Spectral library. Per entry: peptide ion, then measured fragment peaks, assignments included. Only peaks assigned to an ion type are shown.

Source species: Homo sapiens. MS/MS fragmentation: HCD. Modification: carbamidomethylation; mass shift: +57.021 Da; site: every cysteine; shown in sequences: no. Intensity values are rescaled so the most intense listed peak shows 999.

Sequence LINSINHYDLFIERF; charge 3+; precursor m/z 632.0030
'110.072' '103' "immonium H"
'120.081' '457' "immonium F"
'136.076' '92' "immonium Y"
'199.182' '898' "a2"
'202.084' '56' "internal-NS"
'227.176' '252' "b2"
'261.158' '68' "internal-LF"
'564.315' '208' "y4"
'620.317' '68' "y9++"
'711.385' '110' "y5"
'777.395' '244' "y12++"
'824.464' '104' "y6"
'825.907' '205' "y13-NH3++"
'834.414' '999' "y13++"
'890.958' '126' "y14++"
'939.497' '324' "y7"
'1102.567' '282' "y8"
P(correct): 0.99